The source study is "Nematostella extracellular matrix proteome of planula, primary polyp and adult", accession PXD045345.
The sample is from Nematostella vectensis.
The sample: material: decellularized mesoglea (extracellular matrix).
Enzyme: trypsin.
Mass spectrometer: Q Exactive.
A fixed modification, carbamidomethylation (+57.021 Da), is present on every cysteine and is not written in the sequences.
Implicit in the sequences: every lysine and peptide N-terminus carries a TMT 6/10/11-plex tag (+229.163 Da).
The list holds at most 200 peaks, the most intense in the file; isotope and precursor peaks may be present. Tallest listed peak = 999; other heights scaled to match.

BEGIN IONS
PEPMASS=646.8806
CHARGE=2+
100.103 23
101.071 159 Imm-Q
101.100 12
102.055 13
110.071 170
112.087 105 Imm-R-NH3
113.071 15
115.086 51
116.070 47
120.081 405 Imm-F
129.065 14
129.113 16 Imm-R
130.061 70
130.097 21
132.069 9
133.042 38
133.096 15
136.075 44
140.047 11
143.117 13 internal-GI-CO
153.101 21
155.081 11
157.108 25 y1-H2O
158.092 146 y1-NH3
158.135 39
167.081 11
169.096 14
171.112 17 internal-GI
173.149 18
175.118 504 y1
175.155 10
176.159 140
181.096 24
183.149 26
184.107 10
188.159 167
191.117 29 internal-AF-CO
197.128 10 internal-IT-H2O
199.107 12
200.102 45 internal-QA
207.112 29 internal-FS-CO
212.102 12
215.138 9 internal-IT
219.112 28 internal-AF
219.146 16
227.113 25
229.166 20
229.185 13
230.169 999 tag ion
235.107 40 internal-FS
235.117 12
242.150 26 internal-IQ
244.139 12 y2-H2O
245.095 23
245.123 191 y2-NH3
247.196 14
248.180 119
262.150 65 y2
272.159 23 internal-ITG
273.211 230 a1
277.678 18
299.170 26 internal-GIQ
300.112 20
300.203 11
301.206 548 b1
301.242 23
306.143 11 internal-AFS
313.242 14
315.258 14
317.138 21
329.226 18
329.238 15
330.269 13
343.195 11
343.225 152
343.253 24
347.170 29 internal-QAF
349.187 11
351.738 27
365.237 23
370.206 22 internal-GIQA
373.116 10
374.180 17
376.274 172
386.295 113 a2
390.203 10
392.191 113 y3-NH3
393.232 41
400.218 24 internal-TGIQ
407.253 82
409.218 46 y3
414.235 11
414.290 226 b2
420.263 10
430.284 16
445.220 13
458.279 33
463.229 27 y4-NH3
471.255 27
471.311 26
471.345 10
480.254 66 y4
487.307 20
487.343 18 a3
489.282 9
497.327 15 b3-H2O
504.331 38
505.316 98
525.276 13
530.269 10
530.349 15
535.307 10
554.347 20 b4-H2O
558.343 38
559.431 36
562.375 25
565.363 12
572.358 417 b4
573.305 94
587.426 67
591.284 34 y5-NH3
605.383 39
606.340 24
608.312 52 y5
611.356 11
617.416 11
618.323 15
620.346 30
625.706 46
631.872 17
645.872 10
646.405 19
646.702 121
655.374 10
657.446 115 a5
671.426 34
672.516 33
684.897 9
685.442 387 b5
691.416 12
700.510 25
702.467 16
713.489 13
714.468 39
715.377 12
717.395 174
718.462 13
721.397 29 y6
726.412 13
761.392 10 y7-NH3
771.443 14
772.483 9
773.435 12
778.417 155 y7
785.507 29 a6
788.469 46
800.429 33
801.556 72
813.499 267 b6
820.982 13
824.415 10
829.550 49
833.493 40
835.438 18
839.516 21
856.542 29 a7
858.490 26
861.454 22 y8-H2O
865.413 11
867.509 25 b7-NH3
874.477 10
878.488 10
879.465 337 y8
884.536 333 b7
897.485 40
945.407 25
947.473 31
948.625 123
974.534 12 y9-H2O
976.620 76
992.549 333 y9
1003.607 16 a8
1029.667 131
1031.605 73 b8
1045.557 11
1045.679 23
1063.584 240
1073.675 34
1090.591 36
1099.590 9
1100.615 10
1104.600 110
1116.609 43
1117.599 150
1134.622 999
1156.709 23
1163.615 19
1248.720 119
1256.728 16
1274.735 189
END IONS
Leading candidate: AITGIQAFSR
Match confidence: 0.99
Other candidates: nothing close
PTMs: only the fixed ones
Calculated monoisotopic mass: 1291.7451 Da
Intensity explained: 53%
Cleavages seen: 9 of 9
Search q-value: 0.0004
Measured neutral mass: 1291.747 Da